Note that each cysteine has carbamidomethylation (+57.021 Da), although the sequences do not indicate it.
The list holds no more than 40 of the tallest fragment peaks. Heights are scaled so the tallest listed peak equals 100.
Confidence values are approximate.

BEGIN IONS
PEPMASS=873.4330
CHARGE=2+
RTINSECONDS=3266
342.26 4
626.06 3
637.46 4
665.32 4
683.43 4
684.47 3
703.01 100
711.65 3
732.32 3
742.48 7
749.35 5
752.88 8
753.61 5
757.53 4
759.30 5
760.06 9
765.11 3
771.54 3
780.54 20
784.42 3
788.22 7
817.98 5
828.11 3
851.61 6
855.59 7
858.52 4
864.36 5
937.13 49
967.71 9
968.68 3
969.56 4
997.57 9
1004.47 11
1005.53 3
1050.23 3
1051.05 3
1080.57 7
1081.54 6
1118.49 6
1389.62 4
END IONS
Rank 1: SLRATVNPSAPRCMW
How sure: 0.90
Competing matches: none close
PTMs: only the fixed ones
Formula: C74H120N24O21S2
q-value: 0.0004
From protein: Monocyte differentiation antigen CD14 (CD14, P08571)
Precursor neutral mass: 1744.851 Da
Specificity: one end was not made by the enzyme
Order not fixed by the main ion series: S1-R3, A4-V6, P8-A10, P11-W15
Ions assigned: y5 at 749.35; y8 +PSA at 1004.47; y9 +N at 1118.49; y12 +ATV at 1389.62; b7 at 742.48; b10 +PSA at 997.57; y5-17 at 732.32; a10 at 969.56; y8 iso1 at 1005.53

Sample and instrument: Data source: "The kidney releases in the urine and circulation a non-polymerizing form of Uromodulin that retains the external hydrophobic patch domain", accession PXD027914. The sample was obtained from Homo sapiens. Sample conditions: method: Orbitrap Fusion Lumos, chymotrypsin digest, CID. The protein sample was treated with chymotrypsin for digestion. Fragmentation technique: CID. Fragment m/z values are accurate only to about 0.5.